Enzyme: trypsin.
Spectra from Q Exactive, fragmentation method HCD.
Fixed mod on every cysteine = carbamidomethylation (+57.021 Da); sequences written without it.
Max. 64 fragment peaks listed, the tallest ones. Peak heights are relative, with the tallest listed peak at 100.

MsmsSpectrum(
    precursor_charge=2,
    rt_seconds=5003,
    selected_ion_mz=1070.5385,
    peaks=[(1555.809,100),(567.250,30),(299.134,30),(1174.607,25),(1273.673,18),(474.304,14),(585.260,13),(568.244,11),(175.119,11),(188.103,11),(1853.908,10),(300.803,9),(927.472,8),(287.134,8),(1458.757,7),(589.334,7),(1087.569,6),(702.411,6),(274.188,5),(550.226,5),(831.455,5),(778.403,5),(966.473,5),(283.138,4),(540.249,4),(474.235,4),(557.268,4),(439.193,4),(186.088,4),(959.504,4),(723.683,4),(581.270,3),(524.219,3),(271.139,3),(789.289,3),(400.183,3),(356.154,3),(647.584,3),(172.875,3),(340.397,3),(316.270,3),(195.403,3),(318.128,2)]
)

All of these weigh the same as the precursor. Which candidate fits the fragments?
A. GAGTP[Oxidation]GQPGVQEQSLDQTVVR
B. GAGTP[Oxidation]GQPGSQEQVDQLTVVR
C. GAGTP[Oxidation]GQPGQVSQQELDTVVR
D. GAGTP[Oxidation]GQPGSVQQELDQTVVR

C

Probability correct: 0.90
Identified fragments: 1555.81: y14; 567.25: b7-H2O; 299.13: int P[Oxidation]GQ; 1174.61: y10; 1273.67: y11; 474.30: y4; 585.26: b7; 568.24: b7-NH3; 175.12: y1; 927.47: y17^2; 287.13: b4; 1458.76: y13; 589.33: y5; 1087.57: y9; 702.41: y6; 274.19: y2; 831.46: y7; 778.40: y14^2; 966.47: b11; 283.14: int GQP; 557.27: a7; 439.19: b6-H2O; 186.09: b3; 959.50: y8; 581.27: int P[Oxidation]GQPGQ; 400.18: b5